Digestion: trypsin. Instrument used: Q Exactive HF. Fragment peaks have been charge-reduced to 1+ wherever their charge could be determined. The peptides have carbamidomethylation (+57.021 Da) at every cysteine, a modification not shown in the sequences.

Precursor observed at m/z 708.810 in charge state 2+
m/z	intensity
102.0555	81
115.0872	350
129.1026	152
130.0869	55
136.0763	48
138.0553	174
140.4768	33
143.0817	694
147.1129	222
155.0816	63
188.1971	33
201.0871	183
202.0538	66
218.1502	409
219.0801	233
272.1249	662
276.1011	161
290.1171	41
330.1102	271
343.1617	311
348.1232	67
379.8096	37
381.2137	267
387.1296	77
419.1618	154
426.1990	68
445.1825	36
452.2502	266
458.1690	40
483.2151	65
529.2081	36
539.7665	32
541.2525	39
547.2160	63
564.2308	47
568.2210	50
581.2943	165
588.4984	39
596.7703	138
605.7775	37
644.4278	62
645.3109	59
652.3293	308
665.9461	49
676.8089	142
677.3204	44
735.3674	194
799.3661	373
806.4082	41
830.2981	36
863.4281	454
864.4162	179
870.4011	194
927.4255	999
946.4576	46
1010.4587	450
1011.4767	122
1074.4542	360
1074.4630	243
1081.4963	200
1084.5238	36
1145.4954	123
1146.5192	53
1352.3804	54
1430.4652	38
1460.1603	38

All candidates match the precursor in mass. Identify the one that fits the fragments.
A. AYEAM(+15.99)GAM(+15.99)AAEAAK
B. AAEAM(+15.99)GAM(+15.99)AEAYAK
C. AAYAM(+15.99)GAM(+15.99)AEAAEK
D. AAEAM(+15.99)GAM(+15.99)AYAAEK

Choice B, AAEAM(+15.99)GAM(+15.99)AEAYAK. Matching the b and y ions to the spectrum gives 2 for A, 15 for B, 2 for C and 12 for D.

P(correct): 99%
Peak annotations: 102.0555 = imm(E); 115.0872 = a(2); 129.1026 = y(1)-H2O; 130.0869 = y(1)-NH3; 136.0763 = imm(Y); 143.0817 = b(2); 147.1129 = y(1); 201.0871 = int. AE; 218.1502 = y(2); 219.0801 = int. AM(+15.99); 272.1249 = b(3); 276.1011 = int. AM(+15.99)G; 290.1171 = int. AM(+15.99)A; 330.1102 = int. EAM(+15.99)-H2O; 343.1617 = b(4); 348.1232 = int. EAM(+15.99); 381.2137 = y(3); 419.1618 = int. AEAM(+15.99); 426.1990 = b(5)-CH4SO; 452.2502 = y(4); 529.2081 = b(6)-H2O; 547.2160 = b(6); 581.2943 = y(5); 652.3293 = y(6); 676.8089 = precursor-CH4SO^2+; 735.3674 = y(7)-CH4SO; 799.3661 = y(7); 806.4082 = y(8)-CH4SO; 863.4281 = y(9)-CH4SO; 870.4011 = y(8); 927.4255 = y(9); 1010.4587 = y(10)-CH4SO; 1074.4630 = y(10); 1081.4963 = y(11)-CH4SO; 1145.4954 = y(11)